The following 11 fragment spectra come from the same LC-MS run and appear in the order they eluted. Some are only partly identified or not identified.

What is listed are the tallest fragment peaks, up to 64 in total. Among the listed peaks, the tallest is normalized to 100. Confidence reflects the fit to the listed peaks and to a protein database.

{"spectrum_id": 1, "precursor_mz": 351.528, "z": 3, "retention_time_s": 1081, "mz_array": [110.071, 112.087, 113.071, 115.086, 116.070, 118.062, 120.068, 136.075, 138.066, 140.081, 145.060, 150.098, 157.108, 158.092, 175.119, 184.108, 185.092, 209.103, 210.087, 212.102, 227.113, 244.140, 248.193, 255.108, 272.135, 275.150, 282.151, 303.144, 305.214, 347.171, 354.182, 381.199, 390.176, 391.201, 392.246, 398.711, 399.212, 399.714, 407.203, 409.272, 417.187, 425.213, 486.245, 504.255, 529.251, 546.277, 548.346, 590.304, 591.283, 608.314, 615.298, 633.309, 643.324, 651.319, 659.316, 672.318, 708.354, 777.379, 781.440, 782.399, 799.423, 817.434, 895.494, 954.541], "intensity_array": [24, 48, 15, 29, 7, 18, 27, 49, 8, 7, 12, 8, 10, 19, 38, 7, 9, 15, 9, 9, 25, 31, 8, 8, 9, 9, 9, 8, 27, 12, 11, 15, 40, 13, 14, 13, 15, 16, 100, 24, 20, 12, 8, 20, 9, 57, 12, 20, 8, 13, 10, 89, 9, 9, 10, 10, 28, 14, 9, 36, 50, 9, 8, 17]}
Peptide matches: no peptide assigned
Neutral mass: 1051.562 Da

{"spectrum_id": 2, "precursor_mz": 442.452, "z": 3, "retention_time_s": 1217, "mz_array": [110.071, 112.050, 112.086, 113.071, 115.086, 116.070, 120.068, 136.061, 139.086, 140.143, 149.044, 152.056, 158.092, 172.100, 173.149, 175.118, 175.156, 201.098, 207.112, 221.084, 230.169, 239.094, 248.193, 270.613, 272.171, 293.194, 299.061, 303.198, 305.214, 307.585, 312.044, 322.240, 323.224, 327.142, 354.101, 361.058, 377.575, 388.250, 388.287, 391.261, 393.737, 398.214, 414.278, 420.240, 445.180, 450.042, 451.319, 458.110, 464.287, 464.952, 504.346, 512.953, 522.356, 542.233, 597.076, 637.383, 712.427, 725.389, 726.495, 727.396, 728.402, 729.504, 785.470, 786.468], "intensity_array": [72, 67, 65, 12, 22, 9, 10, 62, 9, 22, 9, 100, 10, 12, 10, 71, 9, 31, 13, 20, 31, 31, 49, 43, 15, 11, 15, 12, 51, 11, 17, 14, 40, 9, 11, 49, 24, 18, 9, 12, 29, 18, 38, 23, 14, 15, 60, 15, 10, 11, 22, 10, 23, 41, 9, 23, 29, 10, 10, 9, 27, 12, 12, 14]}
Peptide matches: no confident match
Neutral mass: 1324.334 Da

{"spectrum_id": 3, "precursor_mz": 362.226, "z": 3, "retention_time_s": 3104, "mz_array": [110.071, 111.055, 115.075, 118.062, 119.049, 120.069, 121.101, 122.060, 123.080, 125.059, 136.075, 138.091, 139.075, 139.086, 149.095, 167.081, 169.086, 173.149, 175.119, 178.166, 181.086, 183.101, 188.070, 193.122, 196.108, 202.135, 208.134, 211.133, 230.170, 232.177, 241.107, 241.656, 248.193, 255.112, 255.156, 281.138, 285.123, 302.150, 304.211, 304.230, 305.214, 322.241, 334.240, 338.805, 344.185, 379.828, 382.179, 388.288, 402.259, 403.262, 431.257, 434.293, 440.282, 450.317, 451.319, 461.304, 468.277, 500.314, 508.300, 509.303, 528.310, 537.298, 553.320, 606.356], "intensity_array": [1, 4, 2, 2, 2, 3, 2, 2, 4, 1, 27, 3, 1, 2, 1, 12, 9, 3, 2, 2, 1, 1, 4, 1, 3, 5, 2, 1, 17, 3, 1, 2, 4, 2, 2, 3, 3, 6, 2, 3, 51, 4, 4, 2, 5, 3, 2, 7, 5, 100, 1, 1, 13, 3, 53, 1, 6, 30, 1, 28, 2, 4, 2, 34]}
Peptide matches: no reliable match
Neutral mass: 1083.656 Da

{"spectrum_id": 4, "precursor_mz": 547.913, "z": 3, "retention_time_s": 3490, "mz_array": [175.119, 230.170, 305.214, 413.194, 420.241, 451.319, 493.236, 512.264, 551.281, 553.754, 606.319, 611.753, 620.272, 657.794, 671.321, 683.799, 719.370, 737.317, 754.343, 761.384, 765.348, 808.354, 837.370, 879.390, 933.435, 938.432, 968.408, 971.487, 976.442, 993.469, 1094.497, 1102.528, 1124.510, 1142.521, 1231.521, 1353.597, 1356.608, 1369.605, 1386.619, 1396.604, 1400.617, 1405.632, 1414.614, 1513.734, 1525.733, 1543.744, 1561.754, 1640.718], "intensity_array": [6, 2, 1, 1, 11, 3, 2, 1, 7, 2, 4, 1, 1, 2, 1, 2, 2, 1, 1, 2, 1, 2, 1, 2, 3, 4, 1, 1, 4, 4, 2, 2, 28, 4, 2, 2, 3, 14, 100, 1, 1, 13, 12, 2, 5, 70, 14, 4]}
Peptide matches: no confident match
Neutral mass: 1640.717 Da

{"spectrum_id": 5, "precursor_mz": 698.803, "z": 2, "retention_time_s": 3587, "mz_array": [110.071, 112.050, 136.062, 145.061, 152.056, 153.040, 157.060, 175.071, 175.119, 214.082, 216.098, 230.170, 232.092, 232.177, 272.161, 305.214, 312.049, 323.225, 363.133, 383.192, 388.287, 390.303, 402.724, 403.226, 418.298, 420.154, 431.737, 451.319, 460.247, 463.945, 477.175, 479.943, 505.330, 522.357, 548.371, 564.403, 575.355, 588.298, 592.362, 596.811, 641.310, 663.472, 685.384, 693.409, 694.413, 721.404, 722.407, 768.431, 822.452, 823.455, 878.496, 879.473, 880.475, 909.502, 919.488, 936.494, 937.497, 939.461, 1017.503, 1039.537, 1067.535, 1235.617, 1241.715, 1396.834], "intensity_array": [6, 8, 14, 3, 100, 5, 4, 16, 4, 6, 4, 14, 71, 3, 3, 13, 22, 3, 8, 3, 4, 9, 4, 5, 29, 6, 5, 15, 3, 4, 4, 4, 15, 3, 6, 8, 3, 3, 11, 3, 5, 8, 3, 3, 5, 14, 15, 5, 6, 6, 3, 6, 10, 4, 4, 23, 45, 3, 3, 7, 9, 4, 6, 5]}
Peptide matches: {"(tmtpro)-LSSETGGMGS(ph)S": "low", "(tmtpro)-LSSETGGMGSS(ph)": "low"}
Neutral mass: 1395.591 Da
Ions assigned (first sequence):
175.071 → y(2)-H3PO4
216.098 → internal-TGG
232.092 → y(3)-H3PO4
305.214 → tag ion
363.133 → y(4)-H3PO4
390.303 → a(1)
418.298 → b(1)
420.154 → y(5)-H3PO4
477.175 → y(6)-H3PO4
505.330 → b(2)
592.362 → b(3)
693.409 → a(4)
721.404 → b(4)
822.452 → b(5)
879.473 → b(6)
936.494 → b(7)
1039.537 → a(8)
1067.535 → b(8)

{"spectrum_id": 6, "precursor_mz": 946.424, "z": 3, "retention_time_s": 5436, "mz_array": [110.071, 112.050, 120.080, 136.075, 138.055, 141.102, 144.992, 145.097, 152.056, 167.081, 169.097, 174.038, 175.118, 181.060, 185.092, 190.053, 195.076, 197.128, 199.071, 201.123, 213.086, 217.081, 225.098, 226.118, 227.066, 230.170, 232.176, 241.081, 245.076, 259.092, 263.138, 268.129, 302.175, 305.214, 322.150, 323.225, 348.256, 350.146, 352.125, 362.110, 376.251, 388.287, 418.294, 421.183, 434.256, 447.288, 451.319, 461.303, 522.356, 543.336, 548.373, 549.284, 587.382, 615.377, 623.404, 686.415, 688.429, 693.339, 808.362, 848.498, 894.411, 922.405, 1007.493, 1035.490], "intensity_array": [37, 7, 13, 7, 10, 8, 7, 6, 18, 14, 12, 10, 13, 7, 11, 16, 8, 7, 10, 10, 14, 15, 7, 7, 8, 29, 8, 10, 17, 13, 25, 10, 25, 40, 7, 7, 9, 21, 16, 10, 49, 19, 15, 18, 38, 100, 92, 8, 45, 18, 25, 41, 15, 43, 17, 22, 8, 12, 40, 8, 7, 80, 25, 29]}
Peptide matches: no reliable match
Neutral mass: 2836.250 Da

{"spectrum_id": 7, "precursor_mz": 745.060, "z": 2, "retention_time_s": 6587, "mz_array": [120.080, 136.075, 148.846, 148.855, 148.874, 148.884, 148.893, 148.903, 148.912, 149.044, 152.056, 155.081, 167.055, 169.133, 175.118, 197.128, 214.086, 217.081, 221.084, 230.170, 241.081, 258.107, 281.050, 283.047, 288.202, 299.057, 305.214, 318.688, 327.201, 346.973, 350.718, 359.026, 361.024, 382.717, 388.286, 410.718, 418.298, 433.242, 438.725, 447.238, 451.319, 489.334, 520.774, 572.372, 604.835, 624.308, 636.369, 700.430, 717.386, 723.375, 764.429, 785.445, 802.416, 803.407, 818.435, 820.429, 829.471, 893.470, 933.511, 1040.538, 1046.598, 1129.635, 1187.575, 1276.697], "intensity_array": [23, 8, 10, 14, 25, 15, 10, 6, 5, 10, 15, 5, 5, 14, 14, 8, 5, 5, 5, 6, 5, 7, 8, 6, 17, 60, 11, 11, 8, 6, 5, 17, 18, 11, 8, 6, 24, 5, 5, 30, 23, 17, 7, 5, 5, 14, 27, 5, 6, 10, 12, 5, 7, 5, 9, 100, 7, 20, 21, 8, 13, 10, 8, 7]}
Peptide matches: no confident match
Neutral mass: 1488.105 Da
Seems to contain ions of: (tmtpro)-LAM(ox)QEFM(ox)ILPVGASSFR, 3+, precursor 745.06. Ions: y(1) 175.118, b(2) 489.334, y(6) 624.308, b(3) 636.369, y(7) 723.375, b(4) 764.429, y(8) 820.429, b(5) 893.470, y(9) 933.511, b(6) 1040.538, y(10) 1046.598, b(7) 1187.575

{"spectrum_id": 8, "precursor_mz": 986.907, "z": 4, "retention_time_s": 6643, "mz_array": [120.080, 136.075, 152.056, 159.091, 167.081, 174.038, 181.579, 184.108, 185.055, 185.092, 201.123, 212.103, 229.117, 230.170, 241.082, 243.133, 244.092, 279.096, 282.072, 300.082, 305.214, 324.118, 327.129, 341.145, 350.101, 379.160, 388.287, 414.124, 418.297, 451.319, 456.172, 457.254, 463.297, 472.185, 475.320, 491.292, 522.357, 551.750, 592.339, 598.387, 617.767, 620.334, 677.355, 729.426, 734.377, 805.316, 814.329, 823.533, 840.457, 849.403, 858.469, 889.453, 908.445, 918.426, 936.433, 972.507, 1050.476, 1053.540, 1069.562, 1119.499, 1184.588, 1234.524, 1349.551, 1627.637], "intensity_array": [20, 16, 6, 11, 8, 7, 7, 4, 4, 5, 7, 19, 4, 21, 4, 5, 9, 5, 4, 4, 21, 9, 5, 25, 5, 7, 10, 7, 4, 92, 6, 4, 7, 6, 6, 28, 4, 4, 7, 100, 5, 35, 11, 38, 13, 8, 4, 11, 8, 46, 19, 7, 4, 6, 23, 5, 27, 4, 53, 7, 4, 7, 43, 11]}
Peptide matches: {"(tmtpro)-WEGGDSNS(ph)DDYDLESDM(ox)SNGWDPNEMFK(tmtpro)": "high"}
Share of listed intensity explained: 82% | Neutral mass: 3943.599 Da
Ions assigned:
120.080 → imm(F)
136.075 → imm(Y)
159.091 → imm(W)
184.108 → internal-PN-CO
201.123 → internal-DL-CO
212.103 → internal-PN
229.117 → internal-DL
243.133 → internal-LE
244.092 → internal-NE
279.096 → internal-DY
305.214 → tag ion
327.129 → internal-DPN
341.145 → internal-PNE
350.101 → internal-SDM(ox)
451.319 → y(1)
456.172 → internal-DPNE
463.297 → a(1)
472.185 → internal-PNEM
491.292 → b(1)
592.339 → a(2)
598.387 → y(2)
620.334 → b(2)
677.355 → b(3)
729.426 → y(3)
734.377 → b(4)
840.457 → y(4)-H2O
849.403 → b(5)
858.469 → y(4)
908.445 → a(6)
918.426 → b(6)-H2O
936.433 → b(6)
972.507 → y(5)
1050.476 → b(7)
1069.562 → y(6)
1119.499 → b(8)-H3PO4
1184.588 → y(7)
1234.524 → b(9)-H3PO4
1349.551 → b(10)-H3PO4
1627.637 → b(12)-H3PO4

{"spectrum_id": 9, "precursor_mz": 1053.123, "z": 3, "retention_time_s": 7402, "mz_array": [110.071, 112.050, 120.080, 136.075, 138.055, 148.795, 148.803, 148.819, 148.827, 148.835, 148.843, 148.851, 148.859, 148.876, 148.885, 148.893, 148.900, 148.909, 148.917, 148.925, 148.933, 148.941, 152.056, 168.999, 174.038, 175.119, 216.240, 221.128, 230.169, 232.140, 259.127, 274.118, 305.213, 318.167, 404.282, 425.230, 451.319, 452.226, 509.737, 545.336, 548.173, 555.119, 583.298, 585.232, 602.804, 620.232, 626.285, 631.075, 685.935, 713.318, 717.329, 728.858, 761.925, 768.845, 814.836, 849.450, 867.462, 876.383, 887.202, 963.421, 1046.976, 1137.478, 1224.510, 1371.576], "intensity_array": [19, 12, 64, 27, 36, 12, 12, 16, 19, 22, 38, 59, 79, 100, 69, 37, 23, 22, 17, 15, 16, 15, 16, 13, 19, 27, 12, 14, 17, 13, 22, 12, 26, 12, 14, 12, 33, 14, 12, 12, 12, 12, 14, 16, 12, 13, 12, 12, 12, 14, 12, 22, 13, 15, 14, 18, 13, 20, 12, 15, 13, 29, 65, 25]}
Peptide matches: {"(tmtpro)-RGS(ph)FDATGSGFSMTFSSSSYSSSGYGR": "fairly high"}
Share of listed intensity explained: 31% | Neutral mass: 3156.347 Da
Ions assigned:
120.080 → imm(F)
136.075 → imm(Y)
175.119 → y(1)
232.140 → y(2)
305.213 → tag ion
425.230 → b(5)-H3PO4^2
452.226 → y(4)
509.737 → b(6)^2
583.298 → b(9)-H3PO4^2
626.285 → y(6)
713.318 → y(7)
728.858 → b(12)-H3PO4^2
768.845 → b(12)-H2O^2
849.450 → b(5)-H3PO4
876.383 → y(8)
963.421 → y(9)
1137.478 → y(11)
1224.510 → y(12)
1371.576 → y(13)

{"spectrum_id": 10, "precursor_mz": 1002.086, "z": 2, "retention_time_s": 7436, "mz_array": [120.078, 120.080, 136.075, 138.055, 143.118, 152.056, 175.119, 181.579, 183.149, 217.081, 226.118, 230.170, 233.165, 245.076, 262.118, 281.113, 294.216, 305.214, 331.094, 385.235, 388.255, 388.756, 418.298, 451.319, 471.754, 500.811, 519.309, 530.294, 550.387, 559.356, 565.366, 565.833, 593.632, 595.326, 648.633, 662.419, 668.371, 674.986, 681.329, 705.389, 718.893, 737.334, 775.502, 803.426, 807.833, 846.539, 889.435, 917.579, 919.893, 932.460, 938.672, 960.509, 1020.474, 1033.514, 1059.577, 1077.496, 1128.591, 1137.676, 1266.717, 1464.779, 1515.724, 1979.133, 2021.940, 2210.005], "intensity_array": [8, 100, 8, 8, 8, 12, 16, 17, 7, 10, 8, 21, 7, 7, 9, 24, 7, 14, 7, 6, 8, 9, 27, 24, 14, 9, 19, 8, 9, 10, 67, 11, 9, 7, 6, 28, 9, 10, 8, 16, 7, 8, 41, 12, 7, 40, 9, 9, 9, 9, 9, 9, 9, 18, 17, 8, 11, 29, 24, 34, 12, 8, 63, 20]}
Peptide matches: not identified
Neutral mass: 2002.157 Da

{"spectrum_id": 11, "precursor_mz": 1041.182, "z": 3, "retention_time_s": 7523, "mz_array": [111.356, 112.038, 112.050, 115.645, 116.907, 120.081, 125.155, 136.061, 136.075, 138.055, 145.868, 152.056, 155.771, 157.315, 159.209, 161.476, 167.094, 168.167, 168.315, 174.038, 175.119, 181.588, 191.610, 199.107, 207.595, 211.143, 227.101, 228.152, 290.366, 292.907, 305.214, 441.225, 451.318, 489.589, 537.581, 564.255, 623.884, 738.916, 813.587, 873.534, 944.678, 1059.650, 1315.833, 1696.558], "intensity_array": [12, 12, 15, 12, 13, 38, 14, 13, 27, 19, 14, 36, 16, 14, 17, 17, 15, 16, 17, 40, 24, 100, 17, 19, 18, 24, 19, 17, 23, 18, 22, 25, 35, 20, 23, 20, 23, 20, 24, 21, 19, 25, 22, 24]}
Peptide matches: no reliable match
Neutral mass: 3120.524 Da

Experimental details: Organism of origin: Mus musculus. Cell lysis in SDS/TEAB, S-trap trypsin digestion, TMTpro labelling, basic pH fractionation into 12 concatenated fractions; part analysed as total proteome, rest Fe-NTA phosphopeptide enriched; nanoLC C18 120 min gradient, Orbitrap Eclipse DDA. Conditions of this sample: material: chondrocytes; extract: phosphopeptide enriched (Fe-NTA); fraction: 01. The protease used was trypsin.